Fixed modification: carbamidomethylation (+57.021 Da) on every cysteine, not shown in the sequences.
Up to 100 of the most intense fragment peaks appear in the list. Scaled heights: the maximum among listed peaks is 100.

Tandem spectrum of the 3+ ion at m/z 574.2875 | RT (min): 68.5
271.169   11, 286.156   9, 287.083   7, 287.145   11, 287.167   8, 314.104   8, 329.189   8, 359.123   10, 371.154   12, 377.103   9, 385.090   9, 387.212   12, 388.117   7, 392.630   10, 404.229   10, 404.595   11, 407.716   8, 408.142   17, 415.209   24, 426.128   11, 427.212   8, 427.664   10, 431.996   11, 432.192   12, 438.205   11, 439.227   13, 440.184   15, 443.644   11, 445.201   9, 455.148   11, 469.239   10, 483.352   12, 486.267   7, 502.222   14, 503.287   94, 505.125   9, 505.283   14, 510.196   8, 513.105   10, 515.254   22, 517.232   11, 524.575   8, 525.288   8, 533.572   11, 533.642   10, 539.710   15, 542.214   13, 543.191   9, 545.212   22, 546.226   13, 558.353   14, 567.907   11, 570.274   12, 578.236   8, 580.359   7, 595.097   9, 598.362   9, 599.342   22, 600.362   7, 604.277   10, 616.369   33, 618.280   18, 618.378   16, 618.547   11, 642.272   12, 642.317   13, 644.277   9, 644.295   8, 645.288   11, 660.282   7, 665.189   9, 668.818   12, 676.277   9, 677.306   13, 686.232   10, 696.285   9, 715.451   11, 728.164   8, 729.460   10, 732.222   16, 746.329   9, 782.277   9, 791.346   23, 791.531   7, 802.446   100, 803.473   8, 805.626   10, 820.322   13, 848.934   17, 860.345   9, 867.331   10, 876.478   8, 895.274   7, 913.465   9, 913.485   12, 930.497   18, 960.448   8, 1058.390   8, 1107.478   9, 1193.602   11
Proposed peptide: VSDLNDFQWISQLR - 0.90
Chemical formula: C77H117N21O24
Monoisotopic mass: 1719.8580 Da
Precursor error: -10.1 ppm
Bond coverage: 6 of 13
Measured neutral mass: 1719.841 Da
Ion assignments: 503.29 y4; 616.37 y5; 802.45 y6; 930.50 y7; 415.21 b4; 644.28 b6; 791.35 b7; 598.36 y5-H2O; 599.34 y5-NH3; 913.49 y7-NH3; 515.25 internal QWIS

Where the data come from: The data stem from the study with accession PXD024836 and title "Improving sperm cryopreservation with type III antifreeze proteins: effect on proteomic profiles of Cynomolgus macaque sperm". Sample details: organism: Macaca fascicularis; material: sperm. Digested with trypsin. Measurements were performed with timsTOF Pro as the instrument.